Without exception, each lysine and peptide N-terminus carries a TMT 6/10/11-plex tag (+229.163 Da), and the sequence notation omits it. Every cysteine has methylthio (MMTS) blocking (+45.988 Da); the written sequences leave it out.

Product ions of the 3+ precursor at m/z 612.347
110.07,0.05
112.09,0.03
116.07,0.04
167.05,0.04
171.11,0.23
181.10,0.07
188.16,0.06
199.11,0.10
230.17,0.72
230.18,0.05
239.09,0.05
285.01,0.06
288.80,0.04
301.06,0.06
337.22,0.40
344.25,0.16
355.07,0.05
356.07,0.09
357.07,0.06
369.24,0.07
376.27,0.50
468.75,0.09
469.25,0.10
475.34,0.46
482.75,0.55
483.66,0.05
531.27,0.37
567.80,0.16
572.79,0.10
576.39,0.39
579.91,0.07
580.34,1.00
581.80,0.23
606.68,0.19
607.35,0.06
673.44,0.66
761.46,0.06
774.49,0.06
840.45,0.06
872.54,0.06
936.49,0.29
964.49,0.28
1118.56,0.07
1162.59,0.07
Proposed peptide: RSSTSSEPTPTVK (prob. 0.99)
PTMs: only the fixed ones
Intensity explained: 65%
Bond coverage: 6 of 12
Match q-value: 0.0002
Order not fixed by the main ion series: R1-E7
Interpreted peaks: 230.17 intact tag | 673.44 y4 | 482.75 b7(2+) | 376.27 y1 | 475.34 y2 | 337.22 y4(2+) | 576.39 y3 | 531.27 b8(2+) | 936.49 a7 | 964.49 b7 | 581.80 b9(2+) | 171.11 int PT-CO | 199.11 int PT | 572.79 b9-H2O(2+) | 181.10 int PT-H2O | 774.49 y5 | 112.09 immonium R-NH3

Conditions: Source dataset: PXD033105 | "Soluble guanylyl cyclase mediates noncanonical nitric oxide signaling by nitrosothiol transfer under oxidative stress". The study's record names Mus musculus and Rattus norvegicus. The sample was digested using trypsin. The instrument used was Q Exactive HF.